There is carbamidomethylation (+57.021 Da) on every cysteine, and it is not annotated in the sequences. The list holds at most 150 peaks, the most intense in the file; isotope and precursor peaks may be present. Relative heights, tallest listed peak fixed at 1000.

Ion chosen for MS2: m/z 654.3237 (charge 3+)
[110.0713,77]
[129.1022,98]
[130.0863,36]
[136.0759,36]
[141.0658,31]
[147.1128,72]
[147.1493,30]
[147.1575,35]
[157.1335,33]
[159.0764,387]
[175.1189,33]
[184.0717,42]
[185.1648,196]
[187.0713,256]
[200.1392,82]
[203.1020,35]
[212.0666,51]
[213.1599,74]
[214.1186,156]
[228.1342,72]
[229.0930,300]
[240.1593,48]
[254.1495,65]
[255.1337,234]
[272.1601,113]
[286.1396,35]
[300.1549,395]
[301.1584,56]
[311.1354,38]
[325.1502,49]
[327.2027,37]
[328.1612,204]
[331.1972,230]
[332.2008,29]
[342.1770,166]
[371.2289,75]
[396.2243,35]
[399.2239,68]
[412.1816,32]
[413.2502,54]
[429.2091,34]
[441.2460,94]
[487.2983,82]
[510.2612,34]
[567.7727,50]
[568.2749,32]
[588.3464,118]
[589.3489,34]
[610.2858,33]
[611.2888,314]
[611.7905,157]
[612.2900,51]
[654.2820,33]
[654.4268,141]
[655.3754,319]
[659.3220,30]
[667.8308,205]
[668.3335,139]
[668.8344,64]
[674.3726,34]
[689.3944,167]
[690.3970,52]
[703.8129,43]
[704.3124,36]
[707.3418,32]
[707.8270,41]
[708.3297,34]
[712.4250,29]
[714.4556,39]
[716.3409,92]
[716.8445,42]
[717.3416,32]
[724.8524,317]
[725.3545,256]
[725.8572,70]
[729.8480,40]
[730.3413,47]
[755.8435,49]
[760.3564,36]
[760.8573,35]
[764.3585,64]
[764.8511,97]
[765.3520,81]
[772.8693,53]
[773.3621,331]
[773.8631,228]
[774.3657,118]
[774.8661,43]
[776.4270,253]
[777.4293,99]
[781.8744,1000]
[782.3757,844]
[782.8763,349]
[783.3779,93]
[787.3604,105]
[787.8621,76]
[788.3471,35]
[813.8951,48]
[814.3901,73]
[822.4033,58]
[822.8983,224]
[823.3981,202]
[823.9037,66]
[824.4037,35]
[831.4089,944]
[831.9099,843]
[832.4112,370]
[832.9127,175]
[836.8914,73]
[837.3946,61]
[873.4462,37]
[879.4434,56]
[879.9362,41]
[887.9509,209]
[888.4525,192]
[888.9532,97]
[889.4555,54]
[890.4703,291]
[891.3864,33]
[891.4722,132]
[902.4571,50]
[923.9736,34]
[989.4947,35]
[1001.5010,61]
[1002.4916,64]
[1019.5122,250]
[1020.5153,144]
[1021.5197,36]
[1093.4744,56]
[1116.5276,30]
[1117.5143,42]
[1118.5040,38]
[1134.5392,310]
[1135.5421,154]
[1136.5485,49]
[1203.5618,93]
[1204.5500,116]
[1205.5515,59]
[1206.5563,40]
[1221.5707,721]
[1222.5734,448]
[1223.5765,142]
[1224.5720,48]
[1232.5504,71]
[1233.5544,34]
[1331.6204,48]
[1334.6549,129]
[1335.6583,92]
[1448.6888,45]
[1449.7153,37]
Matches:
#1 N(deam)AIVNNLSDENSTTRPSK (prob. 95%)
Precursor error: -0.3 ppm; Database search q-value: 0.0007; Residues whose order the peaks leave open: N1-A2, P16-S17
What each peak is: 129.1022 is y1-H2O; 130.0863 is y1-NH3; 147.1128 is y1; 159.0764 is a2; 185.1648 is int. IV-CO; 187.0713 is b2; 200.1392 is int. NL-CO; 203.1020 is int. TT; 213.1599 is int. IV; 214.1186 is int. VN; 228.1342 is int. NL; 229.0930 is int. NN; 272.1601 is a3; 300.1549 is b3; 301.1584 is b3 13C; 327.2027 is int. IVN; 328.1612 is int. VNN; 331.1972 is y3; 332.2008 is y3 13C; 342.1770 is int. NNL; 371.2289 is a4; 399.2239 is b4; 429.2091 is int. NNLS; 441.2460 is int. IVNN; 487.2983 is y4; 510.2612 is y9++; 567.7727 is y10++; 568.2749 is y10++ 13C; 588.3464 is y5; 589.3489 is y5 13C; 610.2858 is b6-NH3; 611.2888 is y11++; 611.7905 is y11++ 13C; 612.2900 is y11++ 13C2; 659.3220 is y12-NH3++; 667.8308 is y12++; 668.3335 is y12++ 13C; 668.8344 is y12++ 13C2; 689.3944 is y6; 690.3970 is y6 13C; 716.3409 is y13-NH3++; 716.8445 is y13-NH3++ 13C; 717.3416 is y13-NH3++ 13C2; 724.8524 is y13++; 725.3545 is y13++ 13C; 725.8572 is y13++ 13C2; 772.8693 is y14-H2O++; 773.3621 is y14-NH3++; 773.8631 is y14-NH3++ 13C; 774.3657 is y14-NH3++ 13C2; 774.8661 is y14-NH3++ 13C3; 776.4270 is y7; 777.4293 is y7 13C; 781.8744 is y14++; 782.3757 is y14++ 13C; 782.8763 is y14++ 13C2; 783.3779 is y14++ 13C3; 822.4033 is y15-H2O++; 822.8983 is y15-NH3++; 823.3981 is y15-NH3++ 13C; 823.9037 is y15-NH3++ 13C2; 824.4037 is y15-NH3++ 13C3; 831.4089 is y15++; 831.9099 is y15++ 13C; 832.4112 is y15++ 13C2; 832.9127 is y15++ 13C3; 873.4462 is y8-NH3; 879.4434 is y16-NH3++; 887.9509 is y16++; 888.4525 is y16++ 13C; 888.9532 is y16++ 13C2; 889.4555 is y16++ 13C3; 890.4703 is y8; 891.4722 is y8 13C; 1001.5010 is y9-H2O; 1002.4916 is y9-NH3; 1019.5122 is y9; 1020.5153 is y9 13C; 1021.5197 is y9 13C2; 1116.5276 is y10-H2O; 1117.5143 is y10-NH3; 1134.5392 is y10; 1135.5421 is y10 13C; 1136.5485 is y10 13C2; 1203.5618 is y11-H2O; 1204.5500 is y11-NH3; 1205.5515 is y11-NH3 13C; 1206.5563 is y11-NH3 13C2; 1221.5707 is y11; 1222.5734 is y11 13C; 1223.5765 is y11 13C2; 1224.5720 is y11 13C3; 1334.6549 is y12; 1335.6583 is y12 13C; 1448.6888 is y13

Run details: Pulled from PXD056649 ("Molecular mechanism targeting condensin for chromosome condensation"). The biological source of the sample is Saccharomyces cerevisiae. Crosslinking mass spectrometry of recombinant budding yeast proteins to map how the shugoshin Sgo1 binds the condensin subunit Ycg1. Full-length Sgo1 with the condensin holo-complex, and an Sgo1 fragment (350-590) with a Ycg1-Brn1 subcomplex, were crosslinked with BS3 or EDC and the crosslinked bands were digested and analysed. The sample: material: recombinant full-length Sgo1 with condensin holo-complex; treatment: BS3 crosslinking; extract: gel band, GluC then trypsin digest. Digestion enzyme: trypsin. The instrument was Orbitrap Fusion Lumos.